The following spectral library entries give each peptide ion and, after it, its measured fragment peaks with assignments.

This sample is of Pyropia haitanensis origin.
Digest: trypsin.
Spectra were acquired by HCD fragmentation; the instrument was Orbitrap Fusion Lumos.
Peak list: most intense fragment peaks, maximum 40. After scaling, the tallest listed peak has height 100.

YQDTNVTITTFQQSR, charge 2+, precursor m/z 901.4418
<pre>
#1 178.214 / 43
#2 178.254 / 15
#3 181.097 / 15
#4 292.130 / 14 b2
#5 364.742 / 8
#6 407.157 / 7 b3
#7 516.049 / 8
#8 766.396 / 15 y6
#9 867.430 / 41 y7
#10 980.519 / 25 y8
#11 981.535 / 13
#12 1081.569 / 100 y9
#13 1180.640 / 31 y10
#14 1181.610 / 9
#15 1294.686 / 23 y11
#16 1395.744 / 18 y12
#17 1510.756 / 33 y13
</pre>
Confidence in the match: confident, 99%

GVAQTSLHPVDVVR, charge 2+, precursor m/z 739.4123
<pre>
#1 129.102 / 14 a2
#2 134.092 / 6
#3 157.096 / 10 b2
#4 175.119 / 9 y1
#5 178.216 / 47
#6 178.256 / 15
#7 200.103 / 10 internal-AQ
#8 211.869 / 8
#9 267.701 / 8
#10 373.258 / 18 y3
#11 411.231 / 12 y7++
#12 561.832 / 11
#13 661.366 / 21 y12++
#14 666.388 / 11 y6-H2O
#15 684.408 / 100 y6
#16 794.430 / 12 b8
#17 821.468 / 52 y7
#18 934.558 / 18 y8
#19 1021.587 / 24 y9
#20 1120.577 / 14
#21 1122.633 / 43 y10
#22 1232.425 / 13
</pre>
Confidence in the match: confident, 99%